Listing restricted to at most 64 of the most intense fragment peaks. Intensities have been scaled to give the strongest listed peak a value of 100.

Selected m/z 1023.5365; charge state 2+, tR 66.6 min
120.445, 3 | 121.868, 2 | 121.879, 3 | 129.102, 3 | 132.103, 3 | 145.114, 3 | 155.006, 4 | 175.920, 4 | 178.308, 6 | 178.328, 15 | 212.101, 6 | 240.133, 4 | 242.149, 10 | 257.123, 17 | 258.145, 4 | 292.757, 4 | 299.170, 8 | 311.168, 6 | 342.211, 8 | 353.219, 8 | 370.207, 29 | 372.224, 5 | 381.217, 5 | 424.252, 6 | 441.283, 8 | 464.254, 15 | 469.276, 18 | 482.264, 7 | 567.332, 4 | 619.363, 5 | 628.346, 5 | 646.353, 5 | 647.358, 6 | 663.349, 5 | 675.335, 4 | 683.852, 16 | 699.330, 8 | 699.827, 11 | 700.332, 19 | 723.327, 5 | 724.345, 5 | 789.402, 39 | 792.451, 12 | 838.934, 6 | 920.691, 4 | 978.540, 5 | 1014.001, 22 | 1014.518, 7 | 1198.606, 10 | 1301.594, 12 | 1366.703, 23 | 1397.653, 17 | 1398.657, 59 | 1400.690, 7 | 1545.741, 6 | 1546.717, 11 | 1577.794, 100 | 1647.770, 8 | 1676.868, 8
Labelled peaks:
567.332 → y5
792.451 → y7
1198.606 → y10
1366.703 → y12
683.852 → y12 2+
1577.794 → y14
789.402 → y14 2+
1676.868 → y15
838.934 → y15 2+
257.123 → b3
370.207 → b4
469.276 → b5
675.335 → y12-NH3 2+
663.349 → b7-NH3
342.211 → a4
441.283 → a5
1014.518 → p-H2O 2+
212.101 → PN internal
242.149 → QI internal
424.252 → IVPN internal
Candidate peptides:
1. GAQIVPNPAGYWPQHLAAR (prob. 90%)
Precursor mass error: -0.5 ppm
Explained intensity: 50%
Cleavages seen: 7 of 18
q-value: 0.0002

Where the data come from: Organisms in this study: Yarrowia lipolytica and Rhodotorula toruloides. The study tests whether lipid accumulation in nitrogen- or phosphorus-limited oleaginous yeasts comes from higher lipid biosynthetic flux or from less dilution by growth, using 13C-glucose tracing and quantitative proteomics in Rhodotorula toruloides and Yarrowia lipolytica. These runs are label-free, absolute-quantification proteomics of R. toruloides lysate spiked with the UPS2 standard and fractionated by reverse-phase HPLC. Recorded for this sample: strain: IFO0880; material: cells; method: label-free data-dependent acquisition, Orbitrap Fusion Lumos. The protease used was trypsin. Fragment ions were generated by HCD.